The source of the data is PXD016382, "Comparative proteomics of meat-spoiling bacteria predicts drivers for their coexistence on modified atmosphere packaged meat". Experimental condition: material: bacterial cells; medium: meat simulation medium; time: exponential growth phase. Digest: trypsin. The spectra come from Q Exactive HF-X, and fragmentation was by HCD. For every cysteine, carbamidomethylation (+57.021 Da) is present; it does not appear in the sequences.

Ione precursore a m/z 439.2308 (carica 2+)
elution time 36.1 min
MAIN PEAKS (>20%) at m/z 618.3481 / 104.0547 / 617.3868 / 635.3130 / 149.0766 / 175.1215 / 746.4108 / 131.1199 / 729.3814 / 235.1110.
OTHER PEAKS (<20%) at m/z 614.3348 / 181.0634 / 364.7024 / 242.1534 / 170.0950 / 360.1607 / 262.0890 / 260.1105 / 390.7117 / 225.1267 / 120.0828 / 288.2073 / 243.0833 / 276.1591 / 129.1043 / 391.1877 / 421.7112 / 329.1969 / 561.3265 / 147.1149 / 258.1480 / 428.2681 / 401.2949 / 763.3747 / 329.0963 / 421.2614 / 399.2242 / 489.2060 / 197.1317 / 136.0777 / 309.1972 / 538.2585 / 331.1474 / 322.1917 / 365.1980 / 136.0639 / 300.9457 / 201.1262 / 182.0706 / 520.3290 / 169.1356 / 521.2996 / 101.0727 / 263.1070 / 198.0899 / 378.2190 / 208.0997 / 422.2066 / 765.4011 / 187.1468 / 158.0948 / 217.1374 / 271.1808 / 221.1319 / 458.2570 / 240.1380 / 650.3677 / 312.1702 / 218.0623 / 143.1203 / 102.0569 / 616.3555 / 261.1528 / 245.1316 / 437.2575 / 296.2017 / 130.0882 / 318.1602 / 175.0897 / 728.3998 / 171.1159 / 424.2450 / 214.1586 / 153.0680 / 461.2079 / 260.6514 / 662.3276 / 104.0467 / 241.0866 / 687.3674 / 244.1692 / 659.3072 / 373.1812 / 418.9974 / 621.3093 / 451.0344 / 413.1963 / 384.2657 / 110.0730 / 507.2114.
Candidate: MQGCLLR (near certain, 99%)
Modifications: only the fixed ones
Calculated monoisotopic mass: 876.4310 Da
Mass error: +18.3 ppm
Bonds covered: 6 of 6
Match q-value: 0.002
Specificity: one end was not made by the enzyme
Fragment assignments: [(101.0727, "Q immonium"), (104.0547, "M immonium"), (158.0948, "y1-NH3"), (175.1215, "y1"), (243.0833, "b2-NH3"), (260.1105, "b2"), (271.1808, "y2-NH3"), (288.2073, "y2"), (331.1474, "GCL internal"), (365.1980, "y6-NH3^2"), (384.2657, "y3-NH3"), (401.2949, "y3"), (561.3265, "y4"), (618.3481, "y5"), (729.3814, "y6-NH3"), (746.4108, "y6")]